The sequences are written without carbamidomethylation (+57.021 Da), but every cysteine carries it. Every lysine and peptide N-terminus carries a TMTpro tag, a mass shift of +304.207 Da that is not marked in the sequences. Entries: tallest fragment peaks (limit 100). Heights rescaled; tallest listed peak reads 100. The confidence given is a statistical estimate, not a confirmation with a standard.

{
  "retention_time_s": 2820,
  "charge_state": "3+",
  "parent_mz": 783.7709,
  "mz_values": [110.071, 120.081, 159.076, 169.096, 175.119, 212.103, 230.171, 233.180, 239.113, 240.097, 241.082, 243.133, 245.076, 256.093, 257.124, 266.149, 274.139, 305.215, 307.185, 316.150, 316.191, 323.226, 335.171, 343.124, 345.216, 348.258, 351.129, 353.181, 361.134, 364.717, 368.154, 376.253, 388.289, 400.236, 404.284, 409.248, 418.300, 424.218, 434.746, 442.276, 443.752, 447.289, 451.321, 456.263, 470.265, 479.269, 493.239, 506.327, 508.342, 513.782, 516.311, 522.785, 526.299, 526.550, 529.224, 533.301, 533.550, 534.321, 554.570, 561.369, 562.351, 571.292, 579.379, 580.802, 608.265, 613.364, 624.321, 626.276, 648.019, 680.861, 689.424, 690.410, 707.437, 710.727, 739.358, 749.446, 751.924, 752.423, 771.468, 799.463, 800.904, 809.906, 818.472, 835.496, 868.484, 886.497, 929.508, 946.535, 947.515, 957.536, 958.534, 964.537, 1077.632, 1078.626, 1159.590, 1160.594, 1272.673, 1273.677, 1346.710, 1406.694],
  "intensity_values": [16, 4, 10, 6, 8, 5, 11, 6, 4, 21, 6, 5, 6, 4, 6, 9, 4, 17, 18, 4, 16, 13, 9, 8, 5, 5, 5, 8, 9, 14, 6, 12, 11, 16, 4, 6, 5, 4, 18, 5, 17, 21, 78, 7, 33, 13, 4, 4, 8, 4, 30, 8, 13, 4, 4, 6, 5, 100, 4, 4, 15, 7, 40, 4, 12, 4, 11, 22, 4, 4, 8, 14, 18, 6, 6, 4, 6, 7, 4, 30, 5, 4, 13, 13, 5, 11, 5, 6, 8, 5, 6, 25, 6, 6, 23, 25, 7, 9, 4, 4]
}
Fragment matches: [(451.321, "y1 +K"), (579.379, "y2 +Q"), (707.437, "y3 +Q"), (835.496, "y4 +Q"), (964.537, "y5 +E"), (1077.632, "y6 +I"), (376.253, "b1 +A"), (447.289, "b2 +A"), (534.321, "b3 +S"), (799.463, "b6 +PPA"), (886.497, "b7 +S"), (957.536, "b8 +A"), (1159.590, "b10 +SD"), (1272.673, "b11 +L"), (561.369, "y2-H2O"), (562.351, "y2-NH3"), (689.424, "y3-H2O"), (690.410, "y3-NH3"), (818.472, "y4-NH3"), (946.535, "y5-H2O"), (947.515, "y5-NH3"), (516.311, "b3-H2O"), (613.364, "b4-H2O"), (868.484, "b7-H2O"), (348.258, "a1"), (506.327, "a3"), (771.468, "a6"), (159.076, "internal-AS"), (169.096, "internal-PA"), (243.133, "internal-IE"), (257.124, "internal-QQ"), (266.149, "internal-PPA"), (316.150, "internal-SDL"), (353.181, "internal-ASPP"), (361.134, "internal-SASD"), (424.218, "internal-PPASA"), (529.224, "internal-PASASD"), (305.215, "tag ion"), (958.534, "b8 13C"), (1078.626, "y6 13C"), (1160.594, "b10 13C"), (1273.677, "b11 13C")]
Potential peptides:
  AASPPASASDLIEQQQK	very high
Elemental formula: C89[13C]14H171N23[15N]4O34 | Theoretical neutral mass: 2348.2833 Da | Bond coverage: 13 of 16 | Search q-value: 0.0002 | Protein's organism: Homo sapiens

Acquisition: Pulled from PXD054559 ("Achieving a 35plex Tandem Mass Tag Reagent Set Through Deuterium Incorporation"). Organism(s): Homo sapiens. Sample details: material: cells. Digestion was done with trypsin. The fragmentation method was HCD.